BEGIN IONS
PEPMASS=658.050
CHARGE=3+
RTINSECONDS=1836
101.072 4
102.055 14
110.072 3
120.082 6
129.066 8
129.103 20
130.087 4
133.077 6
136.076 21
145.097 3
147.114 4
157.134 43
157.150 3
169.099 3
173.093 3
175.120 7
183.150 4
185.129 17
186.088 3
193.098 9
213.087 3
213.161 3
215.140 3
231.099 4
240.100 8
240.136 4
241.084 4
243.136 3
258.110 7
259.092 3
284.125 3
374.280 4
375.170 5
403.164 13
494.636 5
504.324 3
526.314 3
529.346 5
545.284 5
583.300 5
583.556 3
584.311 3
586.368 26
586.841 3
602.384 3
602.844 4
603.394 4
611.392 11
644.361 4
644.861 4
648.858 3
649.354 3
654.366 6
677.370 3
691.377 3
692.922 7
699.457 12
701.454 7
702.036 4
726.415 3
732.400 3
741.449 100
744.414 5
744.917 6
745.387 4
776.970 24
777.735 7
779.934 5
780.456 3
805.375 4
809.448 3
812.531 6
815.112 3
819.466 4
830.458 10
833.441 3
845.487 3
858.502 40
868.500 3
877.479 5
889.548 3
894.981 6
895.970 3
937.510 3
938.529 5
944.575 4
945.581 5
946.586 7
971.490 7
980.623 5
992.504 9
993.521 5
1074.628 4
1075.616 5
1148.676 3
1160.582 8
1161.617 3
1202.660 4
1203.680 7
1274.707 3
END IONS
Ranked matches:
1. KVQTAYSVDPALIGGVVVR (confidence 99%)
PTMs: none
Formula: C89H150N24O26
Theoretical neutral mass: 1971.1153 Da
Matched intensity: 16%
Bonds covered: 9 of 18
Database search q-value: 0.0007
From protein: ATP synthase subunit delta (atpH, A0A1M6HNW3)
Position in protein: 137-155
Observed mass: 1971.128 Da
Marked peaks:
101.07,immonium Q
136.08,immonium Y
175.12,y1
529.35,y5
545.28,b10^2
586.37,y6
691.38,b6
699.46,y7
812.53,y8
877.48,b8
980.62,y10
992.50,b9
1160.58,b11

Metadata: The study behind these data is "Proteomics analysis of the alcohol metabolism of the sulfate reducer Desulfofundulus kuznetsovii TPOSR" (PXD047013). The sample was taken from Desulfofundulus sp. TPOSR. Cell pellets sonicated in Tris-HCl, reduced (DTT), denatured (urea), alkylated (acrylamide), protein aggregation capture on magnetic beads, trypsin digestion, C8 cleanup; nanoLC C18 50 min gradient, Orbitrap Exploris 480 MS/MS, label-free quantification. Sample details: strain: TPOSR (DSM 110707); genome: GCF_011393055.1; material: cells; treatment: lactate (20 mM) as electron donor; time: mid-exponential phase. Cleaved with trypsin. Precursors were fragmented using HCD; instrument: Orbitrap Exploris 480.